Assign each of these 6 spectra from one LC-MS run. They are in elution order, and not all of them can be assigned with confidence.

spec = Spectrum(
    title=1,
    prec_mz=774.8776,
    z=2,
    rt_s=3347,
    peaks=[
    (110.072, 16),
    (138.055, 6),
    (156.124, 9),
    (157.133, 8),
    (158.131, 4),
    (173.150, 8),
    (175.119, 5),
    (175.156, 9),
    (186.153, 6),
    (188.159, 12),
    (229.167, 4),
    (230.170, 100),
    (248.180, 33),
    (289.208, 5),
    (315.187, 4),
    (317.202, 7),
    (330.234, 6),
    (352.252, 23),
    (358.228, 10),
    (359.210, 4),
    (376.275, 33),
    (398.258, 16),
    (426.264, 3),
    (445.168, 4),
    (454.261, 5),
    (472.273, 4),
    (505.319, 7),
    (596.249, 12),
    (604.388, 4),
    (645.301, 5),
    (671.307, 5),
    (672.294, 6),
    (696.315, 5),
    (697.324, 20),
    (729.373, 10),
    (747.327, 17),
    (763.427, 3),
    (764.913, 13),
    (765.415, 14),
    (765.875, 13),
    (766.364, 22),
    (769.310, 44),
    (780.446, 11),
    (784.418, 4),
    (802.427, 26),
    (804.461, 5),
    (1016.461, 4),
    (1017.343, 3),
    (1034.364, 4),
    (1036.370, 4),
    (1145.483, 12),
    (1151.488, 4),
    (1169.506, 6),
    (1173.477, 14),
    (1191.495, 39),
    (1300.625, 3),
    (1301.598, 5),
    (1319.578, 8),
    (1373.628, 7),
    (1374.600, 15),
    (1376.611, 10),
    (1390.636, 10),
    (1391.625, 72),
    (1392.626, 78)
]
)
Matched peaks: 230.17 = intact tag | 769.31 = b4 | 376.28 = y1 | 766.36 = precursor-17(2+) | 1173.48 = b7 | 765.88 = precursor-18(2+) | 1145.48 = a7 | 780.45 = y4 | 358.23 = b1 | 505.32 = y2 | 330.23 = a1 | 454.26 = b2-18 | 472.27 = b2
Candidates, best first:
* (+229.16)-QNC(+57.02)DQFEK(+229.16) with a sodium ion in place of a proton (+21.982 Da) (unlocalised) 90%
Species: Bos taurus

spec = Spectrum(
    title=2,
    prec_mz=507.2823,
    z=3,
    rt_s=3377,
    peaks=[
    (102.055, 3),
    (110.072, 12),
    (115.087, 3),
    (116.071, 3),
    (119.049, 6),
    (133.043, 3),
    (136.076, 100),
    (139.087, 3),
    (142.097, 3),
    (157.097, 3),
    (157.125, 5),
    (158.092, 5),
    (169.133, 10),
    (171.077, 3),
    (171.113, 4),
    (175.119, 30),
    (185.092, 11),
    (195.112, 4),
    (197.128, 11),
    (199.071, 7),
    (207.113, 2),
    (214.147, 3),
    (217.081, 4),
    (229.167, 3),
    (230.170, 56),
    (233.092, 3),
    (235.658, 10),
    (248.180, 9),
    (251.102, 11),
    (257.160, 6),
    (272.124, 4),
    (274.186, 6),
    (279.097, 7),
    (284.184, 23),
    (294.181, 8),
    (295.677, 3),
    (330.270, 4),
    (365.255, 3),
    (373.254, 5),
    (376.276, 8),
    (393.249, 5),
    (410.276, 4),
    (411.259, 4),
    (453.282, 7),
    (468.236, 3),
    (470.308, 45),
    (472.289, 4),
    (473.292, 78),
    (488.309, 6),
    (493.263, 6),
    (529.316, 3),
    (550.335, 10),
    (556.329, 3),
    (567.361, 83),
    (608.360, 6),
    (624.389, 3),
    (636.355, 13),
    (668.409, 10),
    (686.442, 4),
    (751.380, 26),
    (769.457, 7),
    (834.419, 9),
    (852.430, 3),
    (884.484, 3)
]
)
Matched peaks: 136.08 = immonium Y | 567.36 = y5 | 473.29 = b2 | 230.17 = intact tag | 470.31 = y4 | 175.12 = y1 | 751.38 = b4 | 284.18 = y5(2+) | 636.36 = b3 | 251.10 = int. DY-28 | 197.13 = int. PV | 550.34 = y5-17 | 235.66 = y4(2+) | 668.41 = y6 | 169.13 = int. PV-28 | 834.42 = b5-18 | 294.18 = int. PPV | 279.10 = int. DY | 199.07 = int. DT-18 | 453.28 = y4-17 | 769.46 = y7 | 257.16 = y2-17 | 608.36 = a3 | 274.19 = y2 | 393.25 = int. PPVV | 373.25 = y3 | 158.09 = y1-17 | 217.08 = int. DT | 195.11 = int. PP | 330.27 = a1 | 852.43 = b5 | 468.24 = b6-18(2+) | 884.48 = y8
Candidates, best first:
* K(+229.16)DYDTTPPVVR 98%
Calculated monoisotopic mass: 1518.8245 Da
Error: +0.4 ppm
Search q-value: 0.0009
Order not shown by the fragments: K1-D2

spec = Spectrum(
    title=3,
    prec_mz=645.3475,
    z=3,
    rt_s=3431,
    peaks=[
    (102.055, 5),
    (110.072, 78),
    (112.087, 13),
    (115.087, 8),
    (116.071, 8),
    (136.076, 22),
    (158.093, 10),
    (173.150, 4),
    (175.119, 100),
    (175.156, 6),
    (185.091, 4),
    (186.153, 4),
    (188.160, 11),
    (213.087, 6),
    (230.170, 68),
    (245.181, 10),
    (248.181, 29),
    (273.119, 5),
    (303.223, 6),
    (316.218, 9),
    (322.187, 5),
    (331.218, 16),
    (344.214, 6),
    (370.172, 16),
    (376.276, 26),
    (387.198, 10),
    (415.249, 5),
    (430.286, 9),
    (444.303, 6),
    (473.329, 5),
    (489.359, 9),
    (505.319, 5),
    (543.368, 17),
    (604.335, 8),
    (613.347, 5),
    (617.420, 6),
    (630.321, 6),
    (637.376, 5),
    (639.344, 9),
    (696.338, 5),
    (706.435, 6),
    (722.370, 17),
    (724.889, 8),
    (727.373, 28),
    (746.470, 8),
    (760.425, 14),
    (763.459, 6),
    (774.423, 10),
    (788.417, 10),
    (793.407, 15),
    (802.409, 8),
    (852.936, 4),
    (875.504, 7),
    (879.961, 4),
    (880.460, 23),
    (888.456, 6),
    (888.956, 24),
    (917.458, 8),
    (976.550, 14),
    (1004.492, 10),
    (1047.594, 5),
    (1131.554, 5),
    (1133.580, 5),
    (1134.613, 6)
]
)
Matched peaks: 175.12 = y1 | 230.17 = intact tag | 727.37 = y7 | 880.46 = b15(2+) | 136.08 = immonium Y | 543.37 = b3 | 370.17 = y3-17 | 331.22 = b1 | 793.41 = y15-18(2+) | 112.09 = immonium R-17 | 387.20 = y3 | 158.09 = y1-17 | 774.42 = b13(2+) | 639.34 = precursor-18(3+) | 604.34 = b9(2+) | 802.41 = y15(2+) | 724.89 = b12(2+) | 213.09 = int. PD | 444.30 = b2 | 706.44 = b4 | 303.22 = a1 | 630.32 = y6 | 763.46 = b5 | 696.34 = y13(2+) | 273.12 = y2-17 | 185.09 = int. PS
Candidates, best first:
* (+229.16)-TIVYGSSNRPSGVPDR 75%

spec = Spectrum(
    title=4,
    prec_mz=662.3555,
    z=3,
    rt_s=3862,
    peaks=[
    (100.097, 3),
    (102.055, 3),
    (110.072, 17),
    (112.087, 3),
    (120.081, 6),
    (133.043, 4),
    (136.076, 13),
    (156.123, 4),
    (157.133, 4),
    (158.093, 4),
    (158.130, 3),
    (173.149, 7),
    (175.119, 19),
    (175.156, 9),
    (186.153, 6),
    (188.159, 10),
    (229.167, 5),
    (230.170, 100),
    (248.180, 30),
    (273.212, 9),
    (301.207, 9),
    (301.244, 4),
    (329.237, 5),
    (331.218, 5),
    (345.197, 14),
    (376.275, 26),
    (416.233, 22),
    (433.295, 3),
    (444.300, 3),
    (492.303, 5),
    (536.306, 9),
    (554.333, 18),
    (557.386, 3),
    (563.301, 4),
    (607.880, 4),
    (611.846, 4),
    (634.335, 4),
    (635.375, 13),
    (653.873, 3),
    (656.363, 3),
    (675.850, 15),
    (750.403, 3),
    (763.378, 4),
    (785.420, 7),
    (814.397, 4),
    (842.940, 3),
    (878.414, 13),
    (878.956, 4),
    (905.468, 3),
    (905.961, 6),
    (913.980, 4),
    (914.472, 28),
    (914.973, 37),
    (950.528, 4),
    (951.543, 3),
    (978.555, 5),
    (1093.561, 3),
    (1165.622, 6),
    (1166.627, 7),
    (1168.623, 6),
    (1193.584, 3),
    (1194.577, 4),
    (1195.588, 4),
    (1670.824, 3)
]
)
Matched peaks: 230.17 = intact tag | 376.28 = y1 | 416.23 = b2 | 554.33 = y5(2+) | 675.85 = b8(2+) | 878.41 = b6 | 635.38 = y3 | 536.31 = y2 | 301.21 = b1 | 273.21 = a1 | 785.42 = y9(2+) | 120.08 = immonium F | 634.34 = b4 | 611.85 = y6(2+) | 133.04 = immonium C(cam) | 763.38 = b5 | 563.30 = b3 | 750.40 = y4 | 102.06 = immonium E | 842.94 = y10(2+)
Candidates, best first:
* (+229.16)-ADFAEDK(+229.16)DVC(+57.02)K(+229.16) 99%
Calculated monoisotopic mass: 1984.0544 Da
Error: -4.9 ppm
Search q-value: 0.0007
Species: Bos taurus
Specificity: one end was not made by the enzyme
Order not shown by the fragments: none

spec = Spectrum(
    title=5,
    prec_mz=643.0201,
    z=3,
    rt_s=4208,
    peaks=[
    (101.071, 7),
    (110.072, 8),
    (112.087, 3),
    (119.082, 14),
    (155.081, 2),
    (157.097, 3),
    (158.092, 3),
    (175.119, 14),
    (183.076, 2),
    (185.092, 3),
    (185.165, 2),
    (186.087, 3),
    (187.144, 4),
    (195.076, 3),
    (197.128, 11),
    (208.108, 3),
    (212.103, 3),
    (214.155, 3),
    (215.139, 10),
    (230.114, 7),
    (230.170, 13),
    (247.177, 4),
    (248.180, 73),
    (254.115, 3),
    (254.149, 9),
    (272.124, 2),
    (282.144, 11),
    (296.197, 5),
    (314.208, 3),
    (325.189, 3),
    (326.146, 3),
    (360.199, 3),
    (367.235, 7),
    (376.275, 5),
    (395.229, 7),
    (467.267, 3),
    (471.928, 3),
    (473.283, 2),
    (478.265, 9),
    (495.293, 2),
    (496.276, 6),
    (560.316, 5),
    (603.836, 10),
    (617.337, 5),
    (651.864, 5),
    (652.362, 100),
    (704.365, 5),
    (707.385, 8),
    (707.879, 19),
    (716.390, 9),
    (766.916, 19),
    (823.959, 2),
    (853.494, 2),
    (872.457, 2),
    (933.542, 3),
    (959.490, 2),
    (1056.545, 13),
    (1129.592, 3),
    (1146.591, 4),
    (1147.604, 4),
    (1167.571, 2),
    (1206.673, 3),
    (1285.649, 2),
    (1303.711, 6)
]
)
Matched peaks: 175.12 = y1 | 230.17 = intact tag | 1056.55 = y11-18 | 101.07 = immonium Q | 560.32 = y5 | 617.34 = y6 | 704.37 = y7 | 360.20 = y3 | 158.09 = y1-17 | 112.09 = immonium R-17 | 872.46 = y9-18 | 473.28 = y4 | 853.49 = b6 | 959.49 = y10-18 | 1167.57 = y12-18
Candidates, best first:
* (+229.16)-QAVLTQ(-17.03)PSSVSGSLGQR 25%
* (+229.16)-Q(-17.03)AVLTQPSSVSGSLGQR 15%

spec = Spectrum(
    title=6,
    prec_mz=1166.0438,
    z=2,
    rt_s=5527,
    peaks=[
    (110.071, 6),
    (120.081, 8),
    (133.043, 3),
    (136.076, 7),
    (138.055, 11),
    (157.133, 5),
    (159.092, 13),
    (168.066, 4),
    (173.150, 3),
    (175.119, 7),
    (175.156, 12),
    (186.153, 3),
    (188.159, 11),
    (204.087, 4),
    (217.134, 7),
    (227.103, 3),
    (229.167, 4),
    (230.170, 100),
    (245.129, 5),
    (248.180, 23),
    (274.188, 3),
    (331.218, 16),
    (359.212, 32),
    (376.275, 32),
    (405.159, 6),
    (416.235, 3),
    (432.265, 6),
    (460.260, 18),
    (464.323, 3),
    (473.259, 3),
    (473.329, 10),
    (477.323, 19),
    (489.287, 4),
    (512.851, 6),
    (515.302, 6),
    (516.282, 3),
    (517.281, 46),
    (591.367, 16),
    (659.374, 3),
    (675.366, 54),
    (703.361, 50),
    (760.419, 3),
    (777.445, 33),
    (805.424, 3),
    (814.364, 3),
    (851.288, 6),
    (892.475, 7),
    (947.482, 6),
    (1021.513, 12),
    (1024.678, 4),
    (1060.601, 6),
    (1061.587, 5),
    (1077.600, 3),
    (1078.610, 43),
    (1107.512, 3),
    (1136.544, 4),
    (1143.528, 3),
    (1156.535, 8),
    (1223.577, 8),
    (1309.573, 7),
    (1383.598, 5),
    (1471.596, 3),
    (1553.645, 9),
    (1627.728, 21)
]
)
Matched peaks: 230.17 = intact tag | 675.37 = a4 | 703.36 = b4 | 517.28 = b3 | 777.45 = y4 | 359.21 = b1 | 376.28 = y1 | 1627.73 = y11 | 477.32 = y2 | 460.26 = b2 | 591.37 = y3 | 331.22 = a1 | 159.09 = immonium W | 1021.51 = y6 | 1553.65 = b11 | 120.08 = immonium F | 1156.54 = precursor-18(2+) | 1223.58 = y8 | 217.13 = int. PF-28 | 892.48 = y5 | 1309.57 = b9 | 947.48 = b6 | 405.16 = int. PFC(+57.02) | 432.27 = a2 | 245.13 = int. PF | 1383.60 = y9 | 489.29 = a3 | 1136.54 = y7 | 133.04 = immonium C(cam) | 814.36 = y11(2+) | 1107.51 = b7 | 760.42 = y4-17
Candidates, best first:
* (+229.16)-ETGWPFC(+57.02)SDEDWNTK(+229.16) selected as M+1 99%
Calculated monoisotopic mass: 2329.0727 Da
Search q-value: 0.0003
Species: Bos taurus
Order not shown by the fragments: P5-F6

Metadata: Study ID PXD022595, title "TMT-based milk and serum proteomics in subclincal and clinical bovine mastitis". The biological material was derived from Bos taurus. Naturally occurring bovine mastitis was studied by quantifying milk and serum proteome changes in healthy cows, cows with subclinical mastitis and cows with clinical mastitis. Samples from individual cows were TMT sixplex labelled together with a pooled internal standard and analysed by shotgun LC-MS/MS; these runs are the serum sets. Sample details: material: serum. enzyme=trypsin. What were the spectra measured on? Q Exactive.